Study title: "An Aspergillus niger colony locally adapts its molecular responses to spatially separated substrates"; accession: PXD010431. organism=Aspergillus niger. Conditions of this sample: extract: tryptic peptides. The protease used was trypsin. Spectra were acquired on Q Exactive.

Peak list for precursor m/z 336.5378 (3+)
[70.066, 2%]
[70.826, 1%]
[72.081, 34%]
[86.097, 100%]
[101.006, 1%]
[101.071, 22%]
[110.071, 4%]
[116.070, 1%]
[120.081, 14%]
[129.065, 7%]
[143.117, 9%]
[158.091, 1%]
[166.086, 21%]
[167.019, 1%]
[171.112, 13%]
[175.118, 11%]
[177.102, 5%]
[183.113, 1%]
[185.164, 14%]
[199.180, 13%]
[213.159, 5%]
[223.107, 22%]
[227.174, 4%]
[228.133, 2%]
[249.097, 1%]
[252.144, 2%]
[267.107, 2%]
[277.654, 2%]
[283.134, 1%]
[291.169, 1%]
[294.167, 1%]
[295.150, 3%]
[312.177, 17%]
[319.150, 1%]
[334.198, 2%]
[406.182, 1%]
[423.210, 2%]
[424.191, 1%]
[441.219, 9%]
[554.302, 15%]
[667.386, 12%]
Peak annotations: 86.097 is immonium L/I | 312.177 is y(2) | 554.302 is y(4) | 199.180 is int. LI-CO | 171.112 is b(2) | 667.386 is y(5) | 175.118 is y(1) | 441.219 is y(3) | 143.117 is a(2) | 110.071 is immonium H | 227.174 is int. LI | 295.150 is y(2)-NH3 | 267.107 is int. EH | 277.654 is y(4)++ | 228.133 is b(3) | 334.198 is y(5)++ | 423.210 is y(3)-H2O | 158.091 is y(1)-NH3 | 424.191 is y(3)-NH3 | 249.097 is int. EH-H2O | 294.167 is y(2)-H2O
Potential peptides: {"GIGLILEHR": "99%"}
Mods: none | Matched intensity: 58% | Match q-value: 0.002